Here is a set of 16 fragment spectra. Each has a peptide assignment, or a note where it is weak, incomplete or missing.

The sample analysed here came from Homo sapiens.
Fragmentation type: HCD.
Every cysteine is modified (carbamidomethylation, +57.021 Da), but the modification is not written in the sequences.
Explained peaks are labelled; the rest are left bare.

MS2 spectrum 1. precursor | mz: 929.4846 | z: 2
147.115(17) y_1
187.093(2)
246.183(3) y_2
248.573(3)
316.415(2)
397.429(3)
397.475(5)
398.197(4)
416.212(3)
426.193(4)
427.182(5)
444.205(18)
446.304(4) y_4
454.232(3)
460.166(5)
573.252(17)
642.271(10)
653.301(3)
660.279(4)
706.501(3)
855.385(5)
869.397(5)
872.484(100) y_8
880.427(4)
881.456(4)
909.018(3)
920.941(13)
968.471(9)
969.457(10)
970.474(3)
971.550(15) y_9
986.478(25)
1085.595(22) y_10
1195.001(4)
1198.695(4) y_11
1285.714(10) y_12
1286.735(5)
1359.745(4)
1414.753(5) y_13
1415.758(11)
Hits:
1) (+42.01)-KICESLNVPVDDSLVK 98%
Theoretical neutral mass: 1856.9554 Da
Taxon: Homo sapiens
Order taken from the database: K1-C3, P9-D12, S13-L14

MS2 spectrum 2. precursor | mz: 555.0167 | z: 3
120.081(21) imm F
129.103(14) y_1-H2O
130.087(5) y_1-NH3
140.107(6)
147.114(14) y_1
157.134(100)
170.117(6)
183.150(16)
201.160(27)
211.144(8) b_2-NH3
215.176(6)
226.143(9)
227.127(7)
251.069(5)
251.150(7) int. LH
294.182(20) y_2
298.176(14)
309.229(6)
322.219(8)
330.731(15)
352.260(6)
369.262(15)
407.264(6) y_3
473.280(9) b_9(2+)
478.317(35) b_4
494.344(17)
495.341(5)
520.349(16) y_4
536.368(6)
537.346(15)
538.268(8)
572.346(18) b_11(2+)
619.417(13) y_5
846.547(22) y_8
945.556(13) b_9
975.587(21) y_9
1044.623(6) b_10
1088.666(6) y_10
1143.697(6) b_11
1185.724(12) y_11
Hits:
1) KVLHPLEGAVVIIFK 99%
Theoretical neutral mass: 1662.0232 Da
Taxon: Homo sapiens
Order taken from the database: K1-H4, G8-A9

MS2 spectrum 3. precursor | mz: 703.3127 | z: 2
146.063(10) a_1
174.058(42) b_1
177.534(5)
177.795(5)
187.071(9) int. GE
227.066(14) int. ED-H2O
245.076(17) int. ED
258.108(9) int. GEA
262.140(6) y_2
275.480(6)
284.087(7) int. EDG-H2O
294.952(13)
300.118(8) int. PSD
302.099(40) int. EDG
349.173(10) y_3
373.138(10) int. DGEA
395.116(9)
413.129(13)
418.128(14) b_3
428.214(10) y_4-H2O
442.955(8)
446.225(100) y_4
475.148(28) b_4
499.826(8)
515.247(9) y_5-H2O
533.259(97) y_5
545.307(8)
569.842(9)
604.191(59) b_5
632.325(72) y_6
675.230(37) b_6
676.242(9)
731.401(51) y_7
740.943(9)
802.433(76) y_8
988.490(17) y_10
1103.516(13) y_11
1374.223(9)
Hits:
1) (+42.01)-MEDGEAVVSPSDK 99%
Theoretical neutral mass: 1404.6079 Da
Taxon: Homo sapiens
Order taken from the database: D12-K13

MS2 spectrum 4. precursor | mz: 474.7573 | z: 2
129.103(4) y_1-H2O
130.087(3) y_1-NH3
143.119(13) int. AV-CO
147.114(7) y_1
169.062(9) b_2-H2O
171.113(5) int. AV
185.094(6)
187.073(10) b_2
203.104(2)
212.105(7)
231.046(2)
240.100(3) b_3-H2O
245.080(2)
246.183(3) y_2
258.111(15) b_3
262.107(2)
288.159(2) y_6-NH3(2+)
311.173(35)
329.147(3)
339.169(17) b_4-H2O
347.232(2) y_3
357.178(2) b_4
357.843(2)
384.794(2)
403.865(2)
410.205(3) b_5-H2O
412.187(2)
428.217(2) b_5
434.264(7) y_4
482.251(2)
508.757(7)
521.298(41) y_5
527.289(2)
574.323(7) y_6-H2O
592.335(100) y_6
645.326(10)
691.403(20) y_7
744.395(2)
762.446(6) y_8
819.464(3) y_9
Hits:
1) EGAVASSTVK 99%
Theoretical neutral mass: 947.4924 Da
Taxon: Homo sapiens
Order taken from the database: none

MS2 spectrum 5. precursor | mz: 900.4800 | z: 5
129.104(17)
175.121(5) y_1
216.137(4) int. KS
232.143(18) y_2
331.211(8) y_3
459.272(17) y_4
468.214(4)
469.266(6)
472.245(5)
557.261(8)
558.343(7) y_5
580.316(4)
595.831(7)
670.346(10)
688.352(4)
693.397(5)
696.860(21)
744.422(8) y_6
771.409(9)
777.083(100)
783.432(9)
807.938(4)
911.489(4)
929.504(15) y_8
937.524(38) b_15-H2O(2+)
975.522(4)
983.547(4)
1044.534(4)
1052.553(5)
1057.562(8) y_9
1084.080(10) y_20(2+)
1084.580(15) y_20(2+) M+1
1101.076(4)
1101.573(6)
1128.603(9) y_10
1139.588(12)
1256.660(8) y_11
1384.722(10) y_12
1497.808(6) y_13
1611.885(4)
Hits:
1) KVELRLSCRHLLDRDPLTKSDPSVALLQQAQGQWVQVGR with an M+1 precursor 90%
Theoretical neutral mass: 4496.4187 Da
Taxon: Homo sapiens
Order taken from the database: K1-K19, S20-L26, G32-Q33

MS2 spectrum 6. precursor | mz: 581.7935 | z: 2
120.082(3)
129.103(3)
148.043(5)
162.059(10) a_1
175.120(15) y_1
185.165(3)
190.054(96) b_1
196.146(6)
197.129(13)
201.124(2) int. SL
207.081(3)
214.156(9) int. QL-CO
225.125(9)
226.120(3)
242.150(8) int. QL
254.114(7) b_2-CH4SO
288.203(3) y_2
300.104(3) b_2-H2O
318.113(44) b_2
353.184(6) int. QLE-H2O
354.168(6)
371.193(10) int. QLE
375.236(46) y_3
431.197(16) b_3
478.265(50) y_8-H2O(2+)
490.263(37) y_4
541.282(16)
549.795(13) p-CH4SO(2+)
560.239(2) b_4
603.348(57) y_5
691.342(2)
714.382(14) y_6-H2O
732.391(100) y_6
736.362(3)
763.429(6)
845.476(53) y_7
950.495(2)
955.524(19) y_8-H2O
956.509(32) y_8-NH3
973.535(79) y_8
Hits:
1) (+42.01)-M(+15.99)QLELDSLR 99%
Theoretical neutral mass: 1161.5700 Da
Taxon: Homo sapiens
Order taken from the database: none

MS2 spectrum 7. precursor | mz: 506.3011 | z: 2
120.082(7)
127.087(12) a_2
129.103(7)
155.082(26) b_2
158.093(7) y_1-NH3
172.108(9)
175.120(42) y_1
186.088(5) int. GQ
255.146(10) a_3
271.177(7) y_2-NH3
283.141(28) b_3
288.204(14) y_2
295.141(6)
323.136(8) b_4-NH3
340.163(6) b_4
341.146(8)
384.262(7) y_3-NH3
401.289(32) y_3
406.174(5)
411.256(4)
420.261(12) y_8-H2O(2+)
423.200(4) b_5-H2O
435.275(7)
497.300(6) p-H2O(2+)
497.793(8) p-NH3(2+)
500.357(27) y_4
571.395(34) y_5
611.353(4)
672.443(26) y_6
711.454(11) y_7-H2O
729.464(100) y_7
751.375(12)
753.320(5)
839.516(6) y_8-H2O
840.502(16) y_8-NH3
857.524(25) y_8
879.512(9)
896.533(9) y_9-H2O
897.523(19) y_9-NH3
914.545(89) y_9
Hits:
1) PGQGTAVLLR 99%
Theoretical neutral mass: 1010.5873 Da
Taxon: Homo sapiens
Order taken from the database: none

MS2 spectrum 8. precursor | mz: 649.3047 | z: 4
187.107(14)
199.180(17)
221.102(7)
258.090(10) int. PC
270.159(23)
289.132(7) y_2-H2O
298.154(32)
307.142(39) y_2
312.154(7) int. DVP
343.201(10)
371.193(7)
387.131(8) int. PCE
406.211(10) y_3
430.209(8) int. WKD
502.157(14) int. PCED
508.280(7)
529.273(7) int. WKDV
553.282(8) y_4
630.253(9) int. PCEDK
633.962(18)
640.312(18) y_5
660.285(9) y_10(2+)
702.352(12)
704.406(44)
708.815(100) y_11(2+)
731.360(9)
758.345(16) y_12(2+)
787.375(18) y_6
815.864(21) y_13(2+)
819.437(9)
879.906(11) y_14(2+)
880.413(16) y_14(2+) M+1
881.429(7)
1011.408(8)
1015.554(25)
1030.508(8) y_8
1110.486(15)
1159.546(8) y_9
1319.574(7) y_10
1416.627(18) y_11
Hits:
1) STGFQ(+0.98)KWKDVPCEDKFSFVCK 85%
2) STGFQKWKDVPCEDKFSFVCK with an M+1 precursor 15%
The extra dalton could be deamidation or an isotope peak.
Theoretical neutral mass: 2593.1981 Da
Taxon: Homo sapiens
Order taken from the database: S1-W7, D14-K15, C20-K21

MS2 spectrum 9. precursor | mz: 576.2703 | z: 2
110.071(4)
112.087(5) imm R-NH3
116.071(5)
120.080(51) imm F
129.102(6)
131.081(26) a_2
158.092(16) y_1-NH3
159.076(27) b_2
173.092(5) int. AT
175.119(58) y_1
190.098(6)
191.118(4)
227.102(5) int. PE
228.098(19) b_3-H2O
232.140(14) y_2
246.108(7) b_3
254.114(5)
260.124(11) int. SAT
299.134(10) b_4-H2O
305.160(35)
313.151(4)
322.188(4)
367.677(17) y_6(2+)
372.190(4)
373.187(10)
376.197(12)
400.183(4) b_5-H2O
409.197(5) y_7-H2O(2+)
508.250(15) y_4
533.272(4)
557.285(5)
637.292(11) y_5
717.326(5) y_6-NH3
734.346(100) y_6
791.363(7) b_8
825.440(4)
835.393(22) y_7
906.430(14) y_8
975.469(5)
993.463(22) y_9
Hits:
1) SASATPEFEGR 99%
Theoretical neutral mass: 1150.5255 Da
Taxon: Homo sapiens
Order taken from the database: S1-A2

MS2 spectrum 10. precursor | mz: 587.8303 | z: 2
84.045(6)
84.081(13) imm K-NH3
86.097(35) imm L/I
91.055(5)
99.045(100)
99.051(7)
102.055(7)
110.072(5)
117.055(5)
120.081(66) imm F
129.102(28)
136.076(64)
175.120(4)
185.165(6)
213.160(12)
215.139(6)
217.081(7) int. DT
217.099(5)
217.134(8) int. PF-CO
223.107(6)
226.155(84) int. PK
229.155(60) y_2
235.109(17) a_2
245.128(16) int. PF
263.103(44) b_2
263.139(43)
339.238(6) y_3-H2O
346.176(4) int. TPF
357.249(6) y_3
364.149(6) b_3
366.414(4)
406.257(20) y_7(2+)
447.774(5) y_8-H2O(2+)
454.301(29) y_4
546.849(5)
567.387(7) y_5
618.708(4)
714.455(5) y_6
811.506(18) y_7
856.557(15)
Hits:
1) FDTPFLPKPL 99%
Theoretical neutral mass: 1173.6434 Da
Taxon: Homo sapiens
Order taken from the database: F1-D2, P9-L10

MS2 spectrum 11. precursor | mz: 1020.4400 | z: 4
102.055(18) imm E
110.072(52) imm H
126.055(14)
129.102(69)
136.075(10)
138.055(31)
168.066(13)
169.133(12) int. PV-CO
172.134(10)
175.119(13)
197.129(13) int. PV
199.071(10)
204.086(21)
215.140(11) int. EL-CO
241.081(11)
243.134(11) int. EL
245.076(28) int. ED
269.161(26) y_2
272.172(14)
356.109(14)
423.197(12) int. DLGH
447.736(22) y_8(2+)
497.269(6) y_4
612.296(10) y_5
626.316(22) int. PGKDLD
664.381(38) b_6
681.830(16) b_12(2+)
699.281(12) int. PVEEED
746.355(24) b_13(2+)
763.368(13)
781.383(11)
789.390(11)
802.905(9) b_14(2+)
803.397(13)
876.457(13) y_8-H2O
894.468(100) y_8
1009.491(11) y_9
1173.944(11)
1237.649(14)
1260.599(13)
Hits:
1) LKDLGHPVEEEDELESGDQEDEDDESEDPGKDLDHI with an M+1 precursor 90%
Theoretical neutral mass: 4076.7254 Da
Taxon: Homo sapiens
Order taken from the database: L1-H6, P7-D12, E15-E27, P29-K31, L33-D34, H35-I36

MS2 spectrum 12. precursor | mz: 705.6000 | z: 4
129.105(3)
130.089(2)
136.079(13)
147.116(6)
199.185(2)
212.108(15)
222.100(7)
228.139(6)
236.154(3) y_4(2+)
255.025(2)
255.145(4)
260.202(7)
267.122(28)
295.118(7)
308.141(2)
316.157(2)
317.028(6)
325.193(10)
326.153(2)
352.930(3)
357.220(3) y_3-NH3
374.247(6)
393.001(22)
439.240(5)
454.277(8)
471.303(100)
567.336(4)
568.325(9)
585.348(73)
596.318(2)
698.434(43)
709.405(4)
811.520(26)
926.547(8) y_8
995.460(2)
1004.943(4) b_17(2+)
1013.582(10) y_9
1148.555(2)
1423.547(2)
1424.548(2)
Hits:
1) SNLTPNVPNVCRMYCSDLLNPNLK 60%

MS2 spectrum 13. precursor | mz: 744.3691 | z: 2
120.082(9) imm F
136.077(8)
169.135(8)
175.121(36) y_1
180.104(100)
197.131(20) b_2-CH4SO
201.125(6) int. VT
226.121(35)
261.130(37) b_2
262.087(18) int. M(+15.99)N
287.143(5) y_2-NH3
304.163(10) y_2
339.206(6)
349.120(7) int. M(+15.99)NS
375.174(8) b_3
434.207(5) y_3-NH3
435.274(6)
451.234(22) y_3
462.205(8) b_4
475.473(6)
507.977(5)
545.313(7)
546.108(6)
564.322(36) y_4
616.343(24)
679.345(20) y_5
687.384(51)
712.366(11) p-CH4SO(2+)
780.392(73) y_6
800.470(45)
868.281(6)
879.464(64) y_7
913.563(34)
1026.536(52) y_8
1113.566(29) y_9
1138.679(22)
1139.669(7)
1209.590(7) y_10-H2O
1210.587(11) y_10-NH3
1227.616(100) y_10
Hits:
1) IM(+15.99)NSFVTDIFER 99%
Theoretical neutral mass: 1486.7126 Da
Taxon: Homo sapiens
Order taken from the database: I1-M2

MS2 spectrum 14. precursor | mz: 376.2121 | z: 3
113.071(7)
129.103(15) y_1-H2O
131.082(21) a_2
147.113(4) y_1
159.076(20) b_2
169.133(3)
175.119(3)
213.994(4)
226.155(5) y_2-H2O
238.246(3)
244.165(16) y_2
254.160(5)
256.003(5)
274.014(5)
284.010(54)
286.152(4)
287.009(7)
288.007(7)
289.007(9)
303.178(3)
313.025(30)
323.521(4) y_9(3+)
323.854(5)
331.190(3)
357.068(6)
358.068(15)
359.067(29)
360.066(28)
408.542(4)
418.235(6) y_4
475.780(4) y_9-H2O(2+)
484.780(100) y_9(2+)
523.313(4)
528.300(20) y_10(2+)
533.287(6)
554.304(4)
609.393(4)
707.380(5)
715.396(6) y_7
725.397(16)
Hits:
1) ASPRPTVSSPK 99%
Theoretical neutral mass: 1125.6142 Da
Taxon: Homo sapiens
Order taken from the database: P3-R4, P5-V7

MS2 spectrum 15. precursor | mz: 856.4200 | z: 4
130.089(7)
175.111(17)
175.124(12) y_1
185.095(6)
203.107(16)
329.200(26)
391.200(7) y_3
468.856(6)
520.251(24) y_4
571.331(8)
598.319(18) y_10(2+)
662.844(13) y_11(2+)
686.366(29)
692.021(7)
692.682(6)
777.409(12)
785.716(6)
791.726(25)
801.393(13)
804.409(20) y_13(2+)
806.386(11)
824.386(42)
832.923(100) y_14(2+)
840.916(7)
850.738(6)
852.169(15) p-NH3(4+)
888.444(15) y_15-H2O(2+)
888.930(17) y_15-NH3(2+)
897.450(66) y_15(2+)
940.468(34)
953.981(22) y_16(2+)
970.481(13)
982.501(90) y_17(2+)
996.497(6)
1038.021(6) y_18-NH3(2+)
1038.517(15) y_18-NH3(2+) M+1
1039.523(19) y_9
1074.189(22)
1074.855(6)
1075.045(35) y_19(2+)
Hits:
1) (+43.01)-IRQSAGQKTTCGQGLEGPWERPPPLDESER 60%

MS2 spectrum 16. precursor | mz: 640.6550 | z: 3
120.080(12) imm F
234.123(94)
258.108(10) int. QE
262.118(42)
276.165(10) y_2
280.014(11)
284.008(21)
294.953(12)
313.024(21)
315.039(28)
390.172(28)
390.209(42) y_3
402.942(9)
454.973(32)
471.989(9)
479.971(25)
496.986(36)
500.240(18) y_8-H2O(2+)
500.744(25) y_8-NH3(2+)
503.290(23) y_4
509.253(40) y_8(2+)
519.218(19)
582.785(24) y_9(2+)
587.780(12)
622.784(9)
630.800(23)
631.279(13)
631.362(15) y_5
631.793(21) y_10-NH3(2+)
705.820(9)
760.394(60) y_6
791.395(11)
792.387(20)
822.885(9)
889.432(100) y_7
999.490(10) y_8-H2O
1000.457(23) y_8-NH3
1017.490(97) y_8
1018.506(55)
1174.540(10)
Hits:
1) ERAKRN(+0.98)FQEEQINTR 70%
2) ERAKRNFQEEQINTR with an M+1 precursor 10%
3) ERAKRNFQ(+0.98)EEQINTR 5%
Taxon: Homo sapiens